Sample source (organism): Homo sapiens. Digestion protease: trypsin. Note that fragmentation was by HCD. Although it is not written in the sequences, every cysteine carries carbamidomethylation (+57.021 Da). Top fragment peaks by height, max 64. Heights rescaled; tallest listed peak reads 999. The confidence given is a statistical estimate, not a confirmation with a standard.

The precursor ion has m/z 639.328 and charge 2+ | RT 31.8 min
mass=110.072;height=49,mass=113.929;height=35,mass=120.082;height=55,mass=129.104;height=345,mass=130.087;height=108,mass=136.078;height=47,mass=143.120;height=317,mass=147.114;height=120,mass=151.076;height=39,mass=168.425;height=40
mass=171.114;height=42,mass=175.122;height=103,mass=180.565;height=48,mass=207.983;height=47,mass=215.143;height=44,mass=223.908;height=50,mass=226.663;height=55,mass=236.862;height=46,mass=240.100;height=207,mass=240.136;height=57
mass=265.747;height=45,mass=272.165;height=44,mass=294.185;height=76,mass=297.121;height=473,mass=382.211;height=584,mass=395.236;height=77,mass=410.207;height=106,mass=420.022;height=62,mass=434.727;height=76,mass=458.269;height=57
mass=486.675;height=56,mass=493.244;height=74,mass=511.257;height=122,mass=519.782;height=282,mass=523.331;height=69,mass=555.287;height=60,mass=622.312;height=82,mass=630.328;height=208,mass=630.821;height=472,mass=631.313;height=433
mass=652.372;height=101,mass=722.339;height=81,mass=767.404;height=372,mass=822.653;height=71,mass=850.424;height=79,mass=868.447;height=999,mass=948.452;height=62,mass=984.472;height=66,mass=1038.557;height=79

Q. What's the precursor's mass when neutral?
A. Result 1276.641 Da; calc: (m/z − 1.00728) × 2.

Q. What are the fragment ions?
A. 147.114: y1 +K; 294.185: y2 +F; 395.236: y3 +T; 523.331: y4 +K; 652.372: y5 +E; 767.404: y6 +D; 868.447: y7 +T; 434.727: y7^2; 1038.557: y9 +GI; 519.782: y9^2; 240.100: b2 +(-17.03)-QQ; 297.121: b3 +G; 410.207: b4 +I; 511.257: b5 +T; 984.472: b9; 129.104: y1-18; 130.087: y1-17; 493.244: b5-18; 382.211: a4; 630.328: p-18^2; 630.821: p-17^2; 143.120: GI-28 internal; 171.114: GI internal; 215.143: IT internal; 272.165: GIT internal; 120.082: imm F

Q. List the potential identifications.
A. {"(-17.03)-QQGITDEKTFK": 0.99}

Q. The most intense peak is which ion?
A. That's y7 at m/z 868.447, in other words the last 7 residues (TDEKTFK), charge 1+.

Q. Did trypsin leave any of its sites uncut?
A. Uncut after K8; total 1.